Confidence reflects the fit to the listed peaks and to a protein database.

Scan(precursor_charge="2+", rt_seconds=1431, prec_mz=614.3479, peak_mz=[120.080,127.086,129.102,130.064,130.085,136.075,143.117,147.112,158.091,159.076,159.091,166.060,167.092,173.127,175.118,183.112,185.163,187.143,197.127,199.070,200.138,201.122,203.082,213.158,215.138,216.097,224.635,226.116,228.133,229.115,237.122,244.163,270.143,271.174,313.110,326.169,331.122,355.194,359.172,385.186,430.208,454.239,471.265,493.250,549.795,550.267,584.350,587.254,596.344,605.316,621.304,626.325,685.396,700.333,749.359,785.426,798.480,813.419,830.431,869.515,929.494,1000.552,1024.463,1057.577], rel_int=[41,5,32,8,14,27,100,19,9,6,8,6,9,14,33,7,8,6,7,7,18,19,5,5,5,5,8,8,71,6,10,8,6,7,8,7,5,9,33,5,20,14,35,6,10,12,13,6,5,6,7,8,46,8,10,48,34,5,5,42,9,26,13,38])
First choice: [+57.0215]-LGMALTIPQAR - strong
Intensity explained: 55% | Cleavages seen: 8 of 10 | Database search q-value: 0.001 | Protein match: Small ribosomal subunit protein uS4c (rps4, P56799) | Position in protein: 98-108 | Order not fixed by the main ion series: P8-A10
Peaks accounted for:
143.12  a(1)+
158.09  y(1)-NH3+
175.12  y(1)+
187.14  internal LT-CO
197.13  internal LT-H2O
200.14  a(2)+
203.08  internal MA
215.14  internal LT
226.12  internal PQ
228.13  b(2)+
359.17  b(3)+
430.21  b(4)+
454.24  y(4)-NH3+
471.27  y(4)+
584.35  y(5)+
626.33  b(6)-H2O+
685.40  y(6)+
798.48  y(7)+
869.52  y(8)+
1000.55  y(9)+
1057.58  y(10)+

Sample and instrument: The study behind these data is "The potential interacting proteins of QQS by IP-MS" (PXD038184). Derived from Arabidopsis thaliana. Conditions of this sample: material: anthers; time: flower stage 12-15; extract: immunoprecipitate. The proteins underwent trypsin digestion. The fragmentation method was HCD, and the measurements were made on LTQ.